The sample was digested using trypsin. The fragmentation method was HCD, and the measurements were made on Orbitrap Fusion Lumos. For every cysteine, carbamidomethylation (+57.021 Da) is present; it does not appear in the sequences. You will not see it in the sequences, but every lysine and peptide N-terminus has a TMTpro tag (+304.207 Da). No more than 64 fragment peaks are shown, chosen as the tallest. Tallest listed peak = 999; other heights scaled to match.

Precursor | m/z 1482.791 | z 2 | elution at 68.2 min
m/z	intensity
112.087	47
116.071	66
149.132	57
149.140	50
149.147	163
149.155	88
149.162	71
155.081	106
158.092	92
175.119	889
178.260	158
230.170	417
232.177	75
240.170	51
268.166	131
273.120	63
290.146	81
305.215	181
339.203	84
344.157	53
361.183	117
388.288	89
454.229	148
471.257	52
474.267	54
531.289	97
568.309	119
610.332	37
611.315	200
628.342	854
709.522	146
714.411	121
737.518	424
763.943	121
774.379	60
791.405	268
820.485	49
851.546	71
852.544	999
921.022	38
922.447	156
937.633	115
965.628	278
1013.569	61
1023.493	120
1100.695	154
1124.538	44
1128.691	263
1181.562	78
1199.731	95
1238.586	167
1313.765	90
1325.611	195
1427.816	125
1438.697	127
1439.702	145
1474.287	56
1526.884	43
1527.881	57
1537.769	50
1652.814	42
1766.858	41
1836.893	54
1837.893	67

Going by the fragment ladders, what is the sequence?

The precursor ion (m/z 1482.791, charge 2+) has a neutral mass of 2963.567 Da.

Reading the y ions from the C-terminus, with water plus a proton (19.018) as the start:
y1 175.119: +156.101 = R
y2 290.146: +115.027 = D
y3 361.183: +71.037 = A
y4 474.267: +113.084 = L/I
y5 531.289: +57.022 = G
y6 628.342: +97.053 = P
y7 791.405: +163.063 = Y
y8 922.447: +131.042 = M
y9 1023.493: +101.046 = T
y10 1124.538: +101.045 = T
y11 1181.562: +57.024 = G
y12 1238.586: +57.024 = G
y13 1325.611: +87.025 = S
y14 1438.697: +113.086 = L/I
y15 1537.769: +99.072 = V
y? 1836.893: +299.124 = residues not identified by this step
From the end of the y ladder to the whole peptide (MH+): 1127.68 = residues not identified by this step

b ladder, starting at 1.007 for a proton, read from the N-terminus:
b1 737.518: +736.511 = K(+304.21) with the terminal +304.21
b2 852.544: +115.026 = D
b3 965.628: +113.084 = L/I
b4 1128.691: +163.063 = Y
b5 1199.731: +71.040 = A
b6 1313.765: +114.034 = N
b7 1427.816: +114.051 = N
b8 1526.884: +99.068 = V

So the match is KDLYANNVLSGGTTMYPGIADR, and its mass works out to 2963.567 Da. The ladders do not distinguish L from I.

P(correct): 0.99
Peak annotations: 112.087 (imm R-17), 155.081 (internal PG), 158.092 (y1-17), 175.119 (y1), 268.166 (internal PGI), 273.120 (y2-17), 290.146 (y2), 305.215 (whole tag), 339.203 (internal PGIA), 344.157 (y3-17), 361.183 (y3), 454.229 (internal PGIAD), 474.267 (y4), 531.289 (y5), 610.332 (y6-18), 611.315 (y6-17), 628.342 (y6), 709.522 (a1), 737.518 (b1), 774.379 (y7-17), 791.405 (y7), 852.544 (b2), 921.022 (b12^2), 922.447 (y8), 937.633 (a3), 965.628 (b3), 1013.569 (b14-17^2), 1023.493 (y9), 1100.695 (a4), 1124.538 (y10), 1128.691 (b4), 1181.562 (y11), 1199.731 (b5), 1238.586 (y12), 1313.765 (b6), 1325.611 (y13), 1427.816 (b7), 1438.697 (y14), 1439.702 (y14 13C), 1474.287 (prec-17^2), 1526.884 (b8), 1527.881 (b8 13C), 1537.769 (y15), 1836.893 (y18), 1837.893 (y18 13C)